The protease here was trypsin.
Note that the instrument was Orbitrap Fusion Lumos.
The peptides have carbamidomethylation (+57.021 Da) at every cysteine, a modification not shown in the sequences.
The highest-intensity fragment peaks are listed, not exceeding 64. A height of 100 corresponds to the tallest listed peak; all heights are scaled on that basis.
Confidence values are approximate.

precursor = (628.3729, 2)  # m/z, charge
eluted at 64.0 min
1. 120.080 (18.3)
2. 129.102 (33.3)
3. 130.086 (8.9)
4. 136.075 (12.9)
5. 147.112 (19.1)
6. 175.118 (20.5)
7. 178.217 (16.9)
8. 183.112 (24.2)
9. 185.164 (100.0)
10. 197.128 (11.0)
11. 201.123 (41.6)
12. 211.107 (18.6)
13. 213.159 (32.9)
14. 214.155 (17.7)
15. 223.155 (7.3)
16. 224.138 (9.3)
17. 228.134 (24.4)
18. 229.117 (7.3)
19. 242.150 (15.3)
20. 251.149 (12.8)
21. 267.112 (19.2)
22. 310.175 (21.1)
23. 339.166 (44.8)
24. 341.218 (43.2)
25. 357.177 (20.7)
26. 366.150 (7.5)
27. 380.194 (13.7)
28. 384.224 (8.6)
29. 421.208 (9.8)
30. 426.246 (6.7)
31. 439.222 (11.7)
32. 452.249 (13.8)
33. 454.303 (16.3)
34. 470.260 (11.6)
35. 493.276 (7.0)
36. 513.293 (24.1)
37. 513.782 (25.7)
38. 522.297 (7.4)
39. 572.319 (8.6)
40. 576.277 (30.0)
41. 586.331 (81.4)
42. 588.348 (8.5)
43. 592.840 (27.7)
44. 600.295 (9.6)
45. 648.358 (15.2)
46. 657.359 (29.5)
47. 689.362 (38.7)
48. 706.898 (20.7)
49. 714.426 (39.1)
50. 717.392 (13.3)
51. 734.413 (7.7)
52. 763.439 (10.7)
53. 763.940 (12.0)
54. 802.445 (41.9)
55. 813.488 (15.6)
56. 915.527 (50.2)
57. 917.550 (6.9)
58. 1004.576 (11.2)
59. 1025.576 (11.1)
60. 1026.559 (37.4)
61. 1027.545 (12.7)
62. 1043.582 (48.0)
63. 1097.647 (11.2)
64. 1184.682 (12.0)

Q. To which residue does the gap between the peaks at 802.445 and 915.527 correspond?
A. Observed difference: 113.082. Matching residue: leucine or isoleucine (L/I). Residue mass: 113.084.

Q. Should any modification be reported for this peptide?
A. No, none to report.

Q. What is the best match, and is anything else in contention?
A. LVQLILHEYK (99%)

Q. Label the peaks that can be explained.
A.
129.102 → y1-H2O
130.086 → y1-NH3
136.075 → immonium Y
147.112 → y1
185.164 → a2
213.159 → b2
214.155 → int QL-CO
223.155 → int LH-CO
228.134 → int VQ
242.150 → int QL
251.149 → int LH
310.175 → y2
341.218 → b3
380.194 → int LHE
421.208 → y3-H2O
439.222 → y3
454.303 → b4
493.276 → int ILHE
513.293 → y8-H2O²⁺
513.782 → y8-NH3²⁺
522.297 → y8²⁺
576.277 → y4
689.362 → y5
802.445 → y6
915.527 → y7
1025.576 → y8-H2O
1026.559 → y8-NH3
1043.582 → y8

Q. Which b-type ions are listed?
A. b2, b3 and b4.

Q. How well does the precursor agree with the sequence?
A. Calc. m/z 628.3741, error -1.9 ppm.

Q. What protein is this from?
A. Developmentally-regulated GTP-binding protein 2 (DRG2, P55039), residues 202 to 211.

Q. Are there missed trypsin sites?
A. None were missed.